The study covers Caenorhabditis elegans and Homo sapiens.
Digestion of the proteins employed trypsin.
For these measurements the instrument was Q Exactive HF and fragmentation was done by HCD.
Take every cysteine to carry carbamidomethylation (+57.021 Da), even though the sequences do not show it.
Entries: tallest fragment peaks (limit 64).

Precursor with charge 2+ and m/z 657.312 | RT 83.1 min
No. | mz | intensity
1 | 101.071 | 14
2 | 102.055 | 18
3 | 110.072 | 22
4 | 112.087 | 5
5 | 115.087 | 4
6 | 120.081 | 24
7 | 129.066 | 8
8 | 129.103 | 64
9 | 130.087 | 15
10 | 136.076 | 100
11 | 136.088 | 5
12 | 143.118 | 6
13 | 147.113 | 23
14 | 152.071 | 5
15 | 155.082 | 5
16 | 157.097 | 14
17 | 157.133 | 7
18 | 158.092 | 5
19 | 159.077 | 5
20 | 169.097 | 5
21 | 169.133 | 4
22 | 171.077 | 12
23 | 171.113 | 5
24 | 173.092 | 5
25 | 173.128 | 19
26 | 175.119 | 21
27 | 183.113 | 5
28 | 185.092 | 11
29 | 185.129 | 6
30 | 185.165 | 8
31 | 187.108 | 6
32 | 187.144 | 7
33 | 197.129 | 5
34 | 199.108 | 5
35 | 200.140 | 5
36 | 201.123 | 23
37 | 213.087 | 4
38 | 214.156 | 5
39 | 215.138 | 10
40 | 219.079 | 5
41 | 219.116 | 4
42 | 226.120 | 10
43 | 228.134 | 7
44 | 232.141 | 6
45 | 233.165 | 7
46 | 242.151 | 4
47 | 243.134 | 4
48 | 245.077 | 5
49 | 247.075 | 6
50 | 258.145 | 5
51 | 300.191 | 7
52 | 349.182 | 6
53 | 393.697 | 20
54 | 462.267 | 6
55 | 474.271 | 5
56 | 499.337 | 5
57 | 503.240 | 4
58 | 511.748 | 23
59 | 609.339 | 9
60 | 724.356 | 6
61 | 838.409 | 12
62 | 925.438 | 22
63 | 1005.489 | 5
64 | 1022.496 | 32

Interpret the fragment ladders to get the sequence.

Taking the precursor at m/z 657.312 with its charge of 2+, we get a neutral mass of 1312.609 Da.

The y ions, taken from the C-terminus, build up from water plus a proton (19.018):
y1 175.119: +156.101 = R
y3 349.182: +174.063 = a mass that would fit S + S
y4 462.267: +113.085 = L/I
y5 609.339: +147.072 = F
y6 724.356: +115.017 = D
y7 838.409: +114.053 = N
y8 925.438: +87.029 = S
y9 1022.496: +97.058 = P
Difference between MH+ and the last y ion: 291.12 = maybe Q + Y; order not shown

Partial sequence: [291.12]PSNDFL[174.063]R. L is written for L/I.

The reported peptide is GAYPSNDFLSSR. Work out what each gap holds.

291.12 Da is GAY, whose residues add up to 291.122.
174.063 Da is SS, whose residues add up to 174.064.
The whole peptide comes to 1312.605 Da, against 1312.609 measured.

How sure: high
Fragment matches: 101.071 (a2) | 112.087 (immonium R-NH3) | 120.081 (immonium F) | 129.066 (b2) | 136.076 (immonium Y) | 158.092 (y1-NH3) | 175.119 (y1) | 349.182 (y3) | 462.267 (y4) | 503.240 (y9-NH3(2+)) | 511.748 (y9(2+)) | 609.339 (y5) | 724.356 (y6) | 838.409 (y7) | 925.438 (y8) | 1022.496 (y9)